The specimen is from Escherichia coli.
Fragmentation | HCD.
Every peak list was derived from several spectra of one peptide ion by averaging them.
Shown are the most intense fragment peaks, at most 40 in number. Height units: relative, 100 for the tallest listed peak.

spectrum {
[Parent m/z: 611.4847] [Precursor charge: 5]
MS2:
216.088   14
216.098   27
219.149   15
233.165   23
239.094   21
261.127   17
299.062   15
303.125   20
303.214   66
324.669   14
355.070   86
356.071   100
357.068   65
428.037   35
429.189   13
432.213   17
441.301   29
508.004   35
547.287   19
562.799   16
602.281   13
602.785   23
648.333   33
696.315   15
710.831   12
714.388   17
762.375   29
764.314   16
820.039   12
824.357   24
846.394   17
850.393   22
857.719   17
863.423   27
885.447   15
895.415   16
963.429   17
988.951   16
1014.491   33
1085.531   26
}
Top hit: TNGPLNEQLHERHDASDFETNTEDKR
Probability correct: 90%
Close rivals: none close
Formula: C125H193N41O49; Cleavages seen: 9 of 25; Protein's organism: Escherichia coli
Labelled peaks: y(2) = 303.214; y(5) = 648.333; y(6) = 762.375; b(2) = 216.098; y(7) = 863.423; y(14)-NH3^2+ = 824.357; y(4) = 547.287; y(7)-NH3 = 846.394; y(21)^3+ = 857.719; y(7)^2+ = 432.213; y(22)^3+ = 895.415; y(17)^3+ = 696.315; y(5)^2+ = 324.669